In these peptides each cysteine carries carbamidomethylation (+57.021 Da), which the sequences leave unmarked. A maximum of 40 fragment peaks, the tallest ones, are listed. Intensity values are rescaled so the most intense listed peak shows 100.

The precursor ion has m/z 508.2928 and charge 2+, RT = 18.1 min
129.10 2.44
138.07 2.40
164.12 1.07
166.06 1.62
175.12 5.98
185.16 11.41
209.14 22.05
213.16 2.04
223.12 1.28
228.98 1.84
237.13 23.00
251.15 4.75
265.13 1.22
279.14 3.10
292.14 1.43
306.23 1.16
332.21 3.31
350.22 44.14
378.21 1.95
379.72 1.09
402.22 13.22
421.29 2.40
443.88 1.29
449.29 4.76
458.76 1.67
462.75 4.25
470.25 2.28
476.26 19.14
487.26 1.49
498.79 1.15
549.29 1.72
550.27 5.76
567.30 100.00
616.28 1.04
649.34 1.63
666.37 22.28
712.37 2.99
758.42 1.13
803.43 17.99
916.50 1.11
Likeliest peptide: VLHVPGHTR
Estimated probability: 99%
Modified residues: none
Calculated monoisotopic mass: 1014.5723 Da
Backbone bonds with an ion: 6 of 8
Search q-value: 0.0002
Precursor neutral mass: 1014.571 Da
Peak labels:
* 175.12 = y1
* 185.16 = a2
* 209.14 = int HV-CO
* 213.16 = b2
* 237.13 = int HV
* 251.15 = int LH
* 292.14 = int PGH
* 332.21 = b3-H2O
* 350.22 = b3
* 402.22 = y7^2
* 421.29 = a4
* 449.29 = b4
* 458.76 = y8^2
* 470.25 = y4
* 549.29 = y5-H2O
* 550.27 = y5-NH3
* 567.30 = y5
* 649.34 = y6-NH3
* 666.37 = y6
* 803.43 = y7
* 916.50 = y8

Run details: Experimental condition: organism: Metallosphaera javensis; material: whole cells; treatment: none (host monoculture). enzyme=trypsin. MS instrument: Orbitrap Exploris 480 | fragmentation: HCD.